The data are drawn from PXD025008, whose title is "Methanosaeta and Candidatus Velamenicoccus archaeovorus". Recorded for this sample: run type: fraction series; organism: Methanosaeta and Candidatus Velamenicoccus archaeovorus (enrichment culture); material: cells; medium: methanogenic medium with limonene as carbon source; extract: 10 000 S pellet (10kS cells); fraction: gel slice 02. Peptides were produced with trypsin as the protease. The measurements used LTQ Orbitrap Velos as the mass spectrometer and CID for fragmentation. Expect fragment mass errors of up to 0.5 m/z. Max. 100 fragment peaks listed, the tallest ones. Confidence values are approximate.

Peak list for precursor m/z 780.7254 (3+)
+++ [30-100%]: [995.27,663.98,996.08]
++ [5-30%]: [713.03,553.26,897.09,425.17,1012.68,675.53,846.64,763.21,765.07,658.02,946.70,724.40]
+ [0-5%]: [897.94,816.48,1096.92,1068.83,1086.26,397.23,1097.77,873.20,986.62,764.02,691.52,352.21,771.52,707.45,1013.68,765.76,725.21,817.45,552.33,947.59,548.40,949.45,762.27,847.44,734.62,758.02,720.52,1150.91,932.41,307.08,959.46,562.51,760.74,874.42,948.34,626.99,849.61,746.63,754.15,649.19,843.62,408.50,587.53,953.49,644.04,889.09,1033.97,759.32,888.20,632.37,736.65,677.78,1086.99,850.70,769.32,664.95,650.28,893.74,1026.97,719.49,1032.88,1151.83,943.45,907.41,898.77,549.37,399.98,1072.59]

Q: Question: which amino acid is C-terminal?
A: Arginine [R].

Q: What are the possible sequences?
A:
* FGFPVTYFEEHLGPGTTALTR	near certain

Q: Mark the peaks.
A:
352.21	b3
548.40	b5
553.26	y11-H2O++
663.98	y18+++
691.52	y13++
713.03	y19+++
763.21	b13++
765.07	y14++
816.48	y8
817.45	y8 isotope
846.64	y15++
897.09	y16++
946.70	y17++
986.62	y10
995.27	y18++
1068.83	y19++

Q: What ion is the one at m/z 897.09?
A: m/z 897.09 represents y16++, namely the last 16 residues (TYFEEHLGPGTTALTR), charge 2+.

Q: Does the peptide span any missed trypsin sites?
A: Zero missed sites.